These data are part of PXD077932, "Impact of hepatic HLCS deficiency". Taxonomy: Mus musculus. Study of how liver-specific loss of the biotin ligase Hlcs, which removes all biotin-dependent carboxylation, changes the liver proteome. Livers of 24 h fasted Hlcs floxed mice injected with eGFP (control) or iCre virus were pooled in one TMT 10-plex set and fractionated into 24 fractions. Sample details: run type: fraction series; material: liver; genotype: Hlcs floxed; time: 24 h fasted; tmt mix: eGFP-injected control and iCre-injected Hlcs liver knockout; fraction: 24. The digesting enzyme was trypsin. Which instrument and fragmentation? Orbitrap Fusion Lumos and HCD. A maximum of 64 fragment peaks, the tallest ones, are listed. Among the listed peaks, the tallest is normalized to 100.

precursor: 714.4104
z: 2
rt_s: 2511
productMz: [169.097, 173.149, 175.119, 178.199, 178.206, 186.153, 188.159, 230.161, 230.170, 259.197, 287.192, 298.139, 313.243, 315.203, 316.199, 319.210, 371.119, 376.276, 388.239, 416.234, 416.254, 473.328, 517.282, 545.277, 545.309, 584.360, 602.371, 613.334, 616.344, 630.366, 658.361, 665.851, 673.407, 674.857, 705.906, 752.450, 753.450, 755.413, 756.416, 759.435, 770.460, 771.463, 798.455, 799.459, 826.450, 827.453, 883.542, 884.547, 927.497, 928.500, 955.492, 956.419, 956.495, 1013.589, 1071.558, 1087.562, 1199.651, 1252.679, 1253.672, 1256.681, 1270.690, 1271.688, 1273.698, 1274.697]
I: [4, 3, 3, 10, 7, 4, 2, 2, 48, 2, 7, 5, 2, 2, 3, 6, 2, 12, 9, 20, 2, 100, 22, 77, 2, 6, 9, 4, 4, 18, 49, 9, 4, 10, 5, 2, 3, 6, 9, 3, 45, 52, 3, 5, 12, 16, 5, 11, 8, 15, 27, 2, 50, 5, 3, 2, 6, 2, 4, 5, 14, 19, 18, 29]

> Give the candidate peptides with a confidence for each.
[TMT6plex]-GEELPAEPK[TMT6plex]
How sure: very strong

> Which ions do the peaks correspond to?
169.097 = int PA, 230.170 = tag ion, 259.197 = a1, 287.192 = b1, 298.139 = int PAE, 376.276 = y1, 388.239 = a2, 416.234 = b2, 473.328 = y2, 517.282 = a3, 545.277 = b3, 584.360 = y3-H2O, 602.371 = y3, 630.366 = a4, 658.361 = b4, 673.407 = y4, 752.450 = y5-H2O, 755.413 = b5, 770.460 = y5, 798.455 = a6, 826.450 = b6, 883.542 = y6, 927.497 = a7, 955.492 = b7

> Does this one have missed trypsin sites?
No, none.

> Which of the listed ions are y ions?
y1, y2, y3, y4, y5 and y6.

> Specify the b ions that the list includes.
b1, b2, b3, b4, b5, b6 and b7.

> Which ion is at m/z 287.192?
The peak at m/z 287.192 comes from b1, that is, the first residue (G), charge 1+.